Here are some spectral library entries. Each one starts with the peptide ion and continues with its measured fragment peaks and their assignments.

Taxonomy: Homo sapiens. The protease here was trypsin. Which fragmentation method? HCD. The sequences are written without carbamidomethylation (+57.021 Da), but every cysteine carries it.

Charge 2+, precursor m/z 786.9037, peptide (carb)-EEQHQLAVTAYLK
110.072 22 immonium H
120.081 18
129.102 31 y(1)-H2O
130.086 20 y(1)-NH3
136.076 48 immonium Y
147.113 39 y(1)
155.082 11
173.056 14 b(1)
173.129 12 int. VT-CO
186.087 22
187.108 32
201.124 19 int. VT
207.113 9 int. AY-CO
235.109 14 int. AY
244.129 12
254.150 8
260.197 32 y(2)
270.146 20
288.155 14
389.219 10
417.213 25
423.263 16 y(3)
516.281 8
567.214 16 b(4)
595.342 14 y(5)
695.282 18 b(5)
765.467 13
808.363 15 b(6)
878.532 28 y(8)
879.392 26 b(7)
976.440 48
978.463 17 b(8)
989.417 8
999.477 11
1006.591 23 y(9)
1040.433 100
1132.541 12 b(10)-H2O
1143.650 16 y(10)
1152.478 11
1313.608 11 b(11)
Reliability: very high, 99%

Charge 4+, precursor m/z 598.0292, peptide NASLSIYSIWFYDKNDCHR
110.072 16 immonium H
120.081 77 immonium F
129.102 47
130.065 34
136.076 100 immonium Y
141.066 19
158.092 58 a(2)
159.091 73 immonium W
173.129 95 int. SL-CO
175.119 27 y(1)
186.087 38 b(2)
187.144 18
199.180 20
201.124 31 int. SL
254.150 15
255.109 15 b(3)-H2O
306.160 17
415.192 15 y(6) 2+
472.209 21 y(3)
554.236 42 y(8) 2+
573.388 14
624.331 15
627.766 54 y(9) 2+
628.268 66 y(9) 2+ isotope
657.812 17
689.811 38
701.276 15 y(5)
709.378 21
720.808 77 y(10) 2+
750.394 14
777.348 18 y(11) 2+
777.849 26 y(11) 2+ isotope
820.870 34 y(12) 2+
821.370 39 y(12) 2+ isotope
825.388 17
902.402 56 y(13) 2+
944.396 14 y(7)
959.441 15 b(16) 2+
1002.459 29 y(15) 2+
1107.452 19 y(8)
Reliability: very high, 99%